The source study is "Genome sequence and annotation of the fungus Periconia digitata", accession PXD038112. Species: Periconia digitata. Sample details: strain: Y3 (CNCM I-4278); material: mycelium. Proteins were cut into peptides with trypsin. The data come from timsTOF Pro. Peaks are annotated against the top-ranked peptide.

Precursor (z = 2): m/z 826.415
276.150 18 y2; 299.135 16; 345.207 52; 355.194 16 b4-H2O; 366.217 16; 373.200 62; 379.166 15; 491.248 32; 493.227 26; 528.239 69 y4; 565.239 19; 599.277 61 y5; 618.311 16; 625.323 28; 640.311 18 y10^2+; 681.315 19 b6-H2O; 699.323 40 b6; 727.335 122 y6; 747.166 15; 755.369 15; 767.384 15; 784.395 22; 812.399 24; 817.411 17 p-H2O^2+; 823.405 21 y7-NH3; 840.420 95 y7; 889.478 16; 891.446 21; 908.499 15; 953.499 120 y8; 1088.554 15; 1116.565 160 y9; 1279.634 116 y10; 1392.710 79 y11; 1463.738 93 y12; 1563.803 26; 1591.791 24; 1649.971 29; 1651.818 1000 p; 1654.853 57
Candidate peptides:
#1 STAIYYLLQAHDEK | 99%
Mods: none; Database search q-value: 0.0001; Species: Periconia digitata; Peptide ends: one end was not made by the enzyme